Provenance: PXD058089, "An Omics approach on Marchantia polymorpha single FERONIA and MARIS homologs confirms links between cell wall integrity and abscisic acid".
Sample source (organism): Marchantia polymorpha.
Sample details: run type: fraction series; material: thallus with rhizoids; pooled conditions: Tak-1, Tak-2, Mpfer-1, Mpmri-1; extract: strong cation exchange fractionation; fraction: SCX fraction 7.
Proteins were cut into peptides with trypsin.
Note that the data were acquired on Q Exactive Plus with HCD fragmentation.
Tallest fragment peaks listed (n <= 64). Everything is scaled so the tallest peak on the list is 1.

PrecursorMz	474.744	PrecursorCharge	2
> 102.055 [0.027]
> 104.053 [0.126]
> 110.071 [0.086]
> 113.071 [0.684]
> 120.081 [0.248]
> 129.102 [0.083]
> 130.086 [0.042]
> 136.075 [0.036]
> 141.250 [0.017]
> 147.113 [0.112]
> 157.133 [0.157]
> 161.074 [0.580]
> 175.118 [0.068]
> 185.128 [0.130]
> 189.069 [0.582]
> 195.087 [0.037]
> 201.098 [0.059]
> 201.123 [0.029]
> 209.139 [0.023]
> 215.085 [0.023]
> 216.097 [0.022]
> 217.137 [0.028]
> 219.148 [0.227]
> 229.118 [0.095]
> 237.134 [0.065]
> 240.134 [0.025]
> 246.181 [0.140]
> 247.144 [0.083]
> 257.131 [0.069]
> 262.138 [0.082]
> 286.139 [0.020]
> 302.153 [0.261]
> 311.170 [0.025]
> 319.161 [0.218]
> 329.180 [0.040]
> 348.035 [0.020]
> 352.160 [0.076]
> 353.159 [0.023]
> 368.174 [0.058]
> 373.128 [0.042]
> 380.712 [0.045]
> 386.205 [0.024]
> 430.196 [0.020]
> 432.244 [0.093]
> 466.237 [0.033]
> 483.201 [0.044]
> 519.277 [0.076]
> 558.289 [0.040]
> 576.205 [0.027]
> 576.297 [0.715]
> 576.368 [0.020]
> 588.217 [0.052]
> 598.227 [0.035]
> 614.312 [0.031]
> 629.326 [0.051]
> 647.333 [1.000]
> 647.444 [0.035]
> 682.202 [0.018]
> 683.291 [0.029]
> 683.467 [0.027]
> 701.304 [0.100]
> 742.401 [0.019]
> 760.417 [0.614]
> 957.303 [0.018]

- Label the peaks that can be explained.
  m/z 147.113: y1+ +K
m/z 262.138: y2+ +D
m/z 319.161: y3+ +G
m/z 432.244: y4+ +L
m/z 519.277: y5+ +S
m/z 576.297: y6+ +G
m/z 647.333: y7+ +A
m/z 760.417: y8+ +L
m/z 380.712: y8++
m/z 189.069: b2+ +GM
m/z 302.153: b3+ +L
m/z 129.102: y1-H2O+
m/z 130.086: y1-NH3+
m/z 558.289: y6-H2O+
m/z 629.326: y7-H2O+
m/z 742.401: y8-H2O+
m/z 161.074: a2+
m/z 157.133: int(LA-CO)
m/z 185.128: int(LA)
m/z 201.123: int(SL)
m/z 216.097: int(AGS)
m/z 286.139: int(LGD)
m/z 329.180: int(LAGS)
m/z 104.053: M immonium

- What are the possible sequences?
  GMLAGSLGDK
Estimated probability: 0.99
Also possible: none close

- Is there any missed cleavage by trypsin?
  The peptide contains none.